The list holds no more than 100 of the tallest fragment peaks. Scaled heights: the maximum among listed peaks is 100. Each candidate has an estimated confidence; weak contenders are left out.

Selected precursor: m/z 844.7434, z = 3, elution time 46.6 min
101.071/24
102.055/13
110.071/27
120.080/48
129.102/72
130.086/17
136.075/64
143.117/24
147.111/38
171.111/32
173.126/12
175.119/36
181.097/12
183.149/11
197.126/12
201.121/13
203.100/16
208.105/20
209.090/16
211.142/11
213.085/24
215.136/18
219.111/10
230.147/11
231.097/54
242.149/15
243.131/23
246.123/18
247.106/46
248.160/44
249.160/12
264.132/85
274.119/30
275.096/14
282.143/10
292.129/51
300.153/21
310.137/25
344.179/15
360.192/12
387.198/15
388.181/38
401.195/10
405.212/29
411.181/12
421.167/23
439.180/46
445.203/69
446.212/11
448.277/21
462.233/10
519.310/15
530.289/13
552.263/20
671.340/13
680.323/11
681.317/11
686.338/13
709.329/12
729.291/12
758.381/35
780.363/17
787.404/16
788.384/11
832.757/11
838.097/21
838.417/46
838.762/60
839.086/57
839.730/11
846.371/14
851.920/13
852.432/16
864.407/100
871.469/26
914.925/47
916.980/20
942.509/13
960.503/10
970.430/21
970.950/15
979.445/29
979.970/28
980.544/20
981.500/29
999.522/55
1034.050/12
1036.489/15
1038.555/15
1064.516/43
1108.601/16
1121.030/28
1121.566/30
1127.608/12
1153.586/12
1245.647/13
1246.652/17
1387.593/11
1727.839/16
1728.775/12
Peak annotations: a1 = 101.071 | imm. E = 102.055 | imm. F = 120.080 | imm. Y = 136.075 | LG-CO internal = 143.117 | LG internal = 171.111 | LS-CO internal = 173.126 | y1 = 175.119 | LS internal = 201.121 | ET-CO internal = 203.100 | ET-H2O internal = 213.085 | ET internal = 231.097 | GAL internal = 242.149 | y3^2+ = 243.131 | a2 = 264.132 | b2-H2O = 274.119 | GLE-H2O internal = 282.143 | b2 = 292.129 | GLE internal = 300.153 | LET internal = 344.179 | b3-H2O = 387.198 | b3-NH3 = 388.181 | b3 = 405.212 | b4-NH3 = 445.203 | b4 = 462.233 | y5 = 671.340 | b6-H2O = 686.338 | y6 = 758.381 | y14^2+ = 780.363 | b7-H2O = 787.404 | b7-NH3 = 788.384 | precursor-NH3^3+ = 839.086 | y16^2+ = 864.407 | y7 = 871.469 | y17^2+ = 914.925 | y8 = 942.509 | y18-NH3^2+ = 970.950 | y18^2+ = 979.445 | y9-H2O = 981.500 | y9 = 999.522 | y20^2+ = 1064.516 | y10 = 1127.608 | b13-H2O = 1387.593 | y16 = 1727.839
Best candidate: QYLGLETPASDDDKGALSSVFYR
Assignment confidence: 99%
Alternative assignments: -
Calculated mass: 2531.2180 Da
Precursor error: -3.8 ppm
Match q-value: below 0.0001
Residues the ladder does not order: Q1-Y2, P8-A9, S10-D13, S19-V20, F21-Y22
Looks chimeric with: QPTELELQQAFHQGQYIASITK, 3+, precursor 844.10. Ions: y1 = 147.111 | y2 = 248.160 | y4 = 448.277 | y5 = 519.310 | y9 = 980.544 | y10 = 1108.601 | y11 = 1245.647

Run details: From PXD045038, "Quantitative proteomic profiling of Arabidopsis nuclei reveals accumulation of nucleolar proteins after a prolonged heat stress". Species: Arabidopsis thaliana. The sample was digested using trypsin. For these measurements the instrument was Q Exactive Plus.